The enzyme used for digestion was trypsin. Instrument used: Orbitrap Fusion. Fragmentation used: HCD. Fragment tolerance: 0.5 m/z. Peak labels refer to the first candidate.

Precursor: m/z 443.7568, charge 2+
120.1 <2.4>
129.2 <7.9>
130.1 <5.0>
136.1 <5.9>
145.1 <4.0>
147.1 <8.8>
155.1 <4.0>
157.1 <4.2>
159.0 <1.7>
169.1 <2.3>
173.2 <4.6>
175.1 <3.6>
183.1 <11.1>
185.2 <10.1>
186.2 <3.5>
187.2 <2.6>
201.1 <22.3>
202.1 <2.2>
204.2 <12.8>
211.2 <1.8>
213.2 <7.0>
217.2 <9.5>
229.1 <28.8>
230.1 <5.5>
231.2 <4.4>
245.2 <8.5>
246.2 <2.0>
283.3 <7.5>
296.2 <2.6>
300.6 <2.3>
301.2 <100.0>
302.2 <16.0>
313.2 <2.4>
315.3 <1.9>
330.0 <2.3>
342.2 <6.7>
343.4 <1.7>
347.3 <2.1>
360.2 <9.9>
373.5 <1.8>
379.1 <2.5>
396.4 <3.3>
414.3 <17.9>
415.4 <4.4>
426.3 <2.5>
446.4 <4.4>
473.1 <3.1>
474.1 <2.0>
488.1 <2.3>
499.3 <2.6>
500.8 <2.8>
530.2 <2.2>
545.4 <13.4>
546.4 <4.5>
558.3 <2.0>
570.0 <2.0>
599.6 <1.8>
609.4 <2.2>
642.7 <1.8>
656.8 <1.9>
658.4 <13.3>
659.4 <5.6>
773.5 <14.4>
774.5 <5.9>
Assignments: 147.1 [y1], 204.2 [y2], 301.2 [y3], 414.3 [y4], 545.4 [y5], 658.4 [y6], 773.5 [y7], 229.1 [b2], 342.2 [b3], 129.2 [y1-H2O], 283.3 [y3-H2O], 211.2 [b2-H2O], 201.1 [a2], 415.4 [y4 M+1], 546.4 [y5 M+1], 659.4 [y6 M+1], 774.5 [y7 M+1]
Sequence: LDIMLPGK 99%
Mods: none
Chemical formula: C40H71N9O11S
Precursor mass error: -0.4 ppm
Intensity explained: 60%
Bond coverage: 7 of 7
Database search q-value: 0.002
Neutral mass: 885.499 Da